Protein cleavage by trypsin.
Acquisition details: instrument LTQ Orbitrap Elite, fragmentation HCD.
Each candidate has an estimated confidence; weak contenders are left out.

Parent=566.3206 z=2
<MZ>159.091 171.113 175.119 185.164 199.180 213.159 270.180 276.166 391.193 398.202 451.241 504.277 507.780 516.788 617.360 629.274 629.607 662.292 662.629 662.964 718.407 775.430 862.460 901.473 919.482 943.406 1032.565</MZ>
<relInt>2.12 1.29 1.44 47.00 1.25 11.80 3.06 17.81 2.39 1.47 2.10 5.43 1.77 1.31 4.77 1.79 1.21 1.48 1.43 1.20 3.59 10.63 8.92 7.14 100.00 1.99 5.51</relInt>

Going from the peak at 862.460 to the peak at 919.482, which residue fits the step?
Measured gap 57.022 versus residue mass 57.021: a match to glycine (G).

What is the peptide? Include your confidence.
  VIGSGTILDTR, almost certain, 99%

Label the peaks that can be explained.
171.113	IG internal
175.119	y1
185.164	a2
213.159	b2
270.180	b3
276.166	y2
391.193	y3
451.241	y9-18(2+)
504.277	y4
507.780	y10-18(2+)
516.788	y10(2+)
617.360	y5
718.407	y6
775.430	y7
862.460	y8
901.473	y9-18
919.482	y9
1032.565	y10

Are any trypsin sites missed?
No missed cleavages.

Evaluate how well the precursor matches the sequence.
m/z calculated: 566.3220. Resulting error: -2.6 ppm.